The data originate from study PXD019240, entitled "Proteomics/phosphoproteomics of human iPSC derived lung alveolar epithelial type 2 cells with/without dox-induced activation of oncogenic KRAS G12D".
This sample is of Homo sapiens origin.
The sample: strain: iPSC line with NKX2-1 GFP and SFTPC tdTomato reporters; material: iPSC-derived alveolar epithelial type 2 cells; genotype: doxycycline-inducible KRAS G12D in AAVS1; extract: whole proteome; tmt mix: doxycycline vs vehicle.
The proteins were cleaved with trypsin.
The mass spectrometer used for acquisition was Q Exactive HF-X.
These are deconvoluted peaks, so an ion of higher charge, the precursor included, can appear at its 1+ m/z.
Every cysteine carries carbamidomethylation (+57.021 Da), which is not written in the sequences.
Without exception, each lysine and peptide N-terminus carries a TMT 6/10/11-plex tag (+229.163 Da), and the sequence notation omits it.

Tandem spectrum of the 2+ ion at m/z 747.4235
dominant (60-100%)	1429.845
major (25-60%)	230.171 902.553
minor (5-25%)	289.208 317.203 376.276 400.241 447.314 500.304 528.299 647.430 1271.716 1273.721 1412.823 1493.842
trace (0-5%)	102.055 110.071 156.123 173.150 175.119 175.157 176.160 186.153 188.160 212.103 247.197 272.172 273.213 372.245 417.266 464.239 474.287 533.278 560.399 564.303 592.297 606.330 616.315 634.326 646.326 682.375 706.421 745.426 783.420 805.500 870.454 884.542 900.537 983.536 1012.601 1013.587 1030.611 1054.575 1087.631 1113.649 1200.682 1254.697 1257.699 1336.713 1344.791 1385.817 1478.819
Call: SM[Oxidation]QPGTSLAK, near certain, 99%
Mods: oxidation on M2
Formula: C58[13C]8H114N14[15N]2O20S
Calculated monoisotopic mass: 1492.8325 Da
Precursor error: -0.0 ppm
Matched intensity: 46%
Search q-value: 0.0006
Precursor neutral mass: 1492.832 Da
Order not shown by the fragments: G5-T6
Assignments: 230.17 tag ion, 289.21 a1, 317.20 b1, 376.28 y1, 400.24 b2-CH4SO, 447.31 y2, 464.24 b2, 528.30 b3-CH4SO, 560.40 y3, 564.30 a3, 592.30 b3, 647.43 y4, 682.38 b5-CH4SO, 783.42 b6-CH4SO, 805.50 y6, 870.45 b7-CH4SO, 884.54 y7-H2O, 902.55 y7, 983.54 b8-CH4SO, 1012.60 y8-H2O, 1013.59 y8-NH3, 1030.61 y8, 1054.58 b9-CH4SO, 1113.65 y9-CH4SO, 1493.84 p